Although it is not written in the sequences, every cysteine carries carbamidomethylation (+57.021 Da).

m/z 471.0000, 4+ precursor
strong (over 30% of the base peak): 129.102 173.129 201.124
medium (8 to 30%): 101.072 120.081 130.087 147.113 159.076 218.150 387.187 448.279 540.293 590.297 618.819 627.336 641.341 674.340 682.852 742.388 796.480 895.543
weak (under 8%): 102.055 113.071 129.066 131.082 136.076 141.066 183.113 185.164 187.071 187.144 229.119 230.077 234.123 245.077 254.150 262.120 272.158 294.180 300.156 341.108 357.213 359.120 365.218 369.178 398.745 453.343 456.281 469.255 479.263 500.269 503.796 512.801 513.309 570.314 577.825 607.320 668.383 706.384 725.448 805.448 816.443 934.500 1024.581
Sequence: SLADLQNDEVAFRKFK
Certainty: 99%
Could also be: none close
Modifications: none; Molecular formula: C84H133N23O26; Calculated mass: 1879.9792 Da; Precursor mass error: -4.4 ppm; Explained intensity: 71%; Protein's organism: Homo sapiens; Neutral mass: 1879.971 Da; Stretches of unproven order: S1-L2, F12-K14
Matched peaks:
101.072  imm(Q)
102.055  imm(E)
120.081  imm(F)
129.102  y1-H2O
130.087  y1-NH3
147.113  y1
159.076  AD-CO internal
173.129  a2
183.113  b2-H2O
187.071  AD internal
201.124  b2
229.119  DL internal
230.077  ND internal
245.077  DE internal
254.150  b3-H2O
272.158  b3
294.180  y2
300.156  LAD internal
341.108  NDE-H2O internal
359.120  NDE internal
369.178  b4-H2O
387.187  b4
398.745  y6++
448.279  y7++
500.269  b5
503.796  y8-H2O++
512.801  y8++
570.314  y9++
618.819  y10-NH3++
627.336  y10++
682.852  y11-NH3++
725.448  y5
796.480  y6
895.543  y7
1024.581  y8

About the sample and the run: Sampled organism(s): Homo sapiens. The study maps proteome changes in primary human peripheral blood mononuclear cells after inflammatory stimulation and after additional treatment with the anti-inflammatory drug dexamethasone. This dataset holds only the cytoplasmic protein fractions of stimulated, dexamethasone-treated cells from three donors, each measured in several runs. Cytoplasmic protein fraction of PBMCs, tryptic digest, shotgun LC-MS/MS on a Q Exactive. Sample details: material: peripheral blood mononuclear cells; treatment: inflammatory stimulation plus dexamethasone; extract: cytoplasmic proteins. Fragmentation by HCD.